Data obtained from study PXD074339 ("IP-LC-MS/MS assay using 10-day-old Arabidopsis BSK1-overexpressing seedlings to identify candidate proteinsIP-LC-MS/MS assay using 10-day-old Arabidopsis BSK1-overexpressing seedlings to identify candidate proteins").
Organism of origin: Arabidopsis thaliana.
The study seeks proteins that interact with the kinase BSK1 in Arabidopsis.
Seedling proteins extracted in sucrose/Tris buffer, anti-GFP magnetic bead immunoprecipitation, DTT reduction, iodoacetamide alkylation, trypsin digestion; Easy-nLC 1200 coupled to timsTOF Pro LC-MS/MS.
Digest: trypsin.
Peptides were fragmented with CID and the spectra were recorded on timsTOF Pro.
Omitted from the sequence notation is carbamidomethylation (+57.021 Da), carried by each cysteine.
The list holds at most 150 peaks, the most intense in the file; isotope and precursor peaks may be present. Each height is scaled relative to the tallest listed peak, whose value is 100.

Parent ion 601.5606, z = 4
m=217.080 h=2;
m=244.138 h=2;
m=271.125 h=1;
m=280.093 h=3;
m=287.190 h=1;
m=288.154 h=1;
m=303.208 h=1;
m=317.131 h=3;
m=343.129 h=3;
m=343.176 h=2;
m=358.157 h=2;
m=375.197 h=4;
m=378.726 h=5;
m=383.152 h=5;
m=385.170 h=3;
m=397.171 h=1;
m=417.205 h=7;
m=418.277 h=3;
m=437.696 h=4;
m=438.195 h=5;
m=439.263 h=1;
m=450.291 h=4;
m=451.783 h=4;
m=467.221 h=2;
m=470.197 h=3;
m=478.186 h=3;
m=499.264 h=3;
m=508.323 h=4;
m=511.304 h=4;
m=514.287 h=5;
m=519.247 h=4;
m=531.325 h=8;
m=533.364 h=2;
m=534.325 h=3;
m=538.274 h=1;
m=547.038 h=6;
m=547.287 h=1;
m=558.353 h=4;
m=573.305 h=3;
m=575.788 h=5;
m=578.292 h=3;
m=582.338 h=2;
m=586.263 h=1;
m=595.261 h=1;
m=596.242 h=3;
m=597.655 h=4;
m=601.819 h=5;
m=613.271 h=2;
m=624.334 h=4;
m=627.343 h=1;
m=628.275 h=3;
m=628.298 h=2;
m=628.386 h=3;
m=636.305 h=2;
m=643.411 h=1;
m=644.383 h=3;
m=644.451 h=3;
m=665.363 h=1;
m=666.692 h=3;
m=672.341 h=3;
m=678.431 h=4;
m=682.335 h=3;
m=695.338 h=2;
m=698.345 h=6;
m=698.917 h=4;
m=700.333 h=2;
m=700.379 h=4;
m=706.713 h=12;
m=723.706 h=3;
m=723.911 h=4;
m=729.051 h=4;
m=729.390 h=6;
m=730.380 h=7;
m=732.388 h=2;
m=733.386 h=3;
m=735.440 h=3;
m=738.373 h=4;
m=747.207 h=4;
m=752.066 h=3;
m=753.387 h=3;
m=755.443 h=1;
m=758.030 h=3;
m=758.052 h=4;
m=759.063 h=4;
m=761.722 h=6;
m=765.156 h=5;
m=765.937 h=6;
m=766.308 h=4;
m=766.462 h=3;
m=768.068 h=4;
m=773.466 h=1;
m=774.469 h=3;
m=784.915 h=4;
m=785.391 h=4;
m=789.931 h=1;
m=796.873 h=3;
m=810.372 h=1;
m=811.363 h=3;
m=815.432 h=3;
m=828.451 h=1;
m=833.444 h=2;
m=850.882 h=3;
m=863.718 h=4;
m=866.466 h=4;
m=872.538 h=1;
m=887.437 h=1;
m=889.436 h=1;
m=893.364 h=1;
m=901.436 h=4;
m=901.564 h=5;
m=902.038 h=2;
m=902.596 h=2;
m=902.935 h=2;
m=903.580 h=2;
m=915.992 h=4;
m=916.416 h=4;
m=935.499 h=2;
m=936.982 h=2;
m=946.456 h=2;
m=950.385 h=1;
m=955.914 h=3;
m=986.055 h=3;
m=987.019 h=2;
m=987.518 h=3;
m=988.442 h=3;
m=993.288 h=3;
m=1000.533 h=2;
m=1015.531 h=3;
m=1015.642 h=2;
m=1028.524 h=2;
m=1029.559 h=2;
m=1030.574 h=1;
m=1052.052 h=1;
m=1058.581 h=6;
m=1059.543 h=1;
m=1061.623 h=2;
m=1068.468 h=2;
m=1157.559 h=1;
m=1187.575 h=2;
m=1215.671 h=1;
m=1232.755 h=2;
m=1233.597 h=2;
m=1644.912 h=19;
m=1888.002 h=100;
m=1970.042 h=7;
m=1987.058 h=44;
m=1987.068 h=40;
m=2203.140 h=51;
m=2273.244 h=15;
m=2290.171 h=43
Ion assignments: y4+ at 531.325, y6+ +EL at 773.466, y7+ +K at 901.564, y9++ +TI at 558.353, y12++ +HYD at 765.937, y13+ +N at 1644.912, y14++ +W at 915.992, y15+ +G at 1888.002, y16+ +V at 1987.058, y17++ +E at 1058.581, y18+ +S at 2203.140, y19+ +S at 2290.171, b3+ +LSS at 288.154, b4+ +E at 417.205, b6+ +VG at 573.305, b16++ at 936.982, y6-H2O+ at 755.443, y6-NH3++ at 378.726, y15-H2O++ at 935.499, y16-NH3+ at 1970.042, internal-GWN at 358.157, internal-WNH at 438.195
Putative peptide: LSSEVGWNHYDTIKELEVKR
Posterior probability: 90%
Runners-up: none
Calculated mass: 2402.2230 Da | Matched intensity: 44% | From protein: Large ribosomal subunit protein uL13y (RPL13AB, Q9LRX8) | Location: 146-165 | Species: Arabidopsis thaliana | Measured neutral mass: 2402.213 Da